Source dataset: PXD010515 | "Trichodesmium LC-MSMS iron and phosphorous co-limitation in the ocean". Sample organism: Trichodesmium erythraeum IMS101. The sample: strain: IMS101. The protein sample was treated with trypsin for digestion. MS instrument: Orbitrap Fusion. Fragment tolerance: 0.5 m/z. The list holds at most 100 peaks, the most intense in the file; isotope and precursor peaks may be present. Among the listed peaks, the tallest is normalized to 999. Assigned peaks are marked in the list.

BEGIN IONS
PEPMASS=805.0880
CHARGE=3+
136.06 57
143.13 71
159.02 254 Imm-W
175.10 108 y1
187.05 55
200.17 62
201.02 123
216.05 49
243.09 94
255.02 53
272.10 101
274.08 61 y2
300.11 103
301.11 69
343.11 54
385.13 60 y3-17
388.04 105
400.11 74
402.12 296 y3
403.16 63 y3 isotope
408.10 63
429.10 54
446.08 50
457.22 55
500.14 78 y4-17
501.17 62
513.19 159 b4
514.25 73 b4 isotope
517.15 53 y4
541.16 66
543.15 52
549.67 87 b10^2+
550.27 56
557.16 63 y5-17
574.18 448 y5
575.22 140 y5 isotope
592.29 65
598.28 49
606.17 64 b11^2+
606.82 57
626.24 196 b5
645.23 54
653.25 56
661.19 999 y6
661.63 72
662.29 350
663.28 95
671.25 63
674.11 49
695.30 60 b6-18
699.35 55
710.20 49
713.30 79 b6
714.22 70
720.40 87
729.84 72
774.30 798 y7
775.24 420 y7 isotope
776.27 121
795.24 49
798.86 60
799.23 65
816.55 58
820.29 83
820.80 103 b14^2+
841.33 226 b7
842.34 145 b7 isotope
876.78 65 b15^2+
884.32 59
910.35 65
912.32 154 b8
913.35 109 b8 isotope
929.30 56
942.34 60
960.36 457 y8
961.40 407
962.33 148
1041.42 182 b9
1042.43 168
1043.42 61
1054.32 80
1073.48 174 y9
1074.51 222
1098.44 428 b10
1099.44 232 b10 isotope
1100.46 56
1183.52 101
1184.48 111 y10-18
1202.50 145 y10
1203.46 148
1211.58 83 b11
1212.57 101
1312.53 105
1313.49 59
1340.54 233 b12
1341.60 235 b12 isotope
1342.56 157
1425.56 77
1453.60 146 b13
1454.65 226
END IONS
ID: IRQDISQAEGLELWLSGDQVR, probability 99%
Formula: C104H169N31O35
Calculated mass: 2412.2397 Da
Precursor mass error: +1.0 ppm
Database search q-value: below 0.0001
Source protein: Aspartate-semialdehyde dehydrogenase (asd, Q118P3)
Residues: 298-318
Observed mass: 2412.242 Da
Stretches of unproven order: I1-D4